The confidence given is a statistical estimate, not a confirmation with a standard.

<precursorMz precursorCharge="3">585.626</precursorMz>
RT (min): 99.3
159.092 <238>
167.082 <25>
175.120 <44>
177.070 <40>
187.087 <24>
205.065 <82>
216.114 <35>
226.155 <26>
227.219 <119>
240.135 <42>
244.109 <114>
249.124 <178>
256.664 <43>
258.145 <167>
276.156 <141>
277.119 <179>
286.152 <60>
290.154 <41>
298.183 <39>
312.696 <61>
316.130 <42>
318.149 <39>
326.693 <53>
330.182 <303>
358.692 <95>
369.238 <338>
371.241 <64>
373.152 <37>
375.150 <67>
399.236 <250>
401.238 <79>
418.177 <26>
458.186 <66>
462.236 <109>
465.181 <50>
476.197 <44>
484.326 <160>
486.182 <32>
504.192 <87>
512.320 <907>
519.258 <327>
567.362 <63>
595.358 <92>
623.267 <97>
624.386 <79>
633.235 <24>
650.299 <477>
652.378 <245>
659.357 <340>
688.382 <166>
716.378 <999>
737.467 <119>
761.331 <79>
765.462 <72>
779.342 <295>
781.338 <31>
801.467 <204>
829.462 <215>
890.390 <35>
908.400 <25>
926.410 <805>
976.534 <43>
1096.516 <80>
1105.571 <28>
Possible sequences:
1. RELLM[Oxidation]GIFEMGWEK | 99%
Calculated monoisotopic mass: 1753.8531 Da | Residues the ladder does not order: R1-E2, E13-K14
Fragment assignments: 159.092 imm(W), 177.070 int(M[Oxidation]G-CO), 205.065 int(M[Oxidation]G), 216.114 int(GW-CO), 244.109 int(GW), 249.124 int(FE-CO), 256.664 b(4)²⁺, 258.145 y(2)-H2O, 276.156 y(2), 277.119 int(FE), 286.152 b(2), 316.130 int(WE), 318.149 int(LM[Oxidation]G), 330.182 b(5)²⁺, 358.692 b(6)²⁺, 371.241 a(3), 373.152 int(GWE), 375.150 int(MGW), 399.236 b(3), 462.236 y(3), 465.181 int(FEMG), 484.326 a(4), 504.192 int(EMGW), 512.320 b(4), 519.258 y(4), 595.358 b(5)-CH4SO, 650.299 y(5), 652.378 b(6)-CH4SO, 659.357 b(5), 688.382 a(6), 716.378 b(6), 761.331 y(6)-H2O, 765.462 b(7)-CH4SO, 779.342 y(6), 801.467 a(7), 829.462 b(7), 908.400 y(7)-H2O, 926.410 y(7), 976.534 b(8), 1096.516 y(9), 1105.571 b(9)

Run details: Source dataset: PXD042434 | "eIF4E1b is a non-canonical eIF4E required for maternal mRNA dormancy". The sample was obtained from Danio rerio. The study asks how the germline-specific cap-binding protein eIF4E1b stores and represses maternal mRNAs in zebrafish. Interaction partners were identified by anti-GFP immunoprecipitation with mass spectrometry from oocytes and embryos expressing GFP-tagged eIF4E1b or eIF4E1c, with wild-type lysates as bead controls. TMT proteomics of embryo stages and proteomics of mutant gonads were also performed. Anti-GFP agarose immunoprecipitation from oocyte or embryo lysates, on-bead tryptic digestion; nanoLC (PepMap C18, 120 min gradient) on Orbitrap Exploris 480 or Orbitrap Eclipse with FAIMS, data-dependent acquisition. The protein sample was treated with trypsin for digestion. Fragmentation = HCD.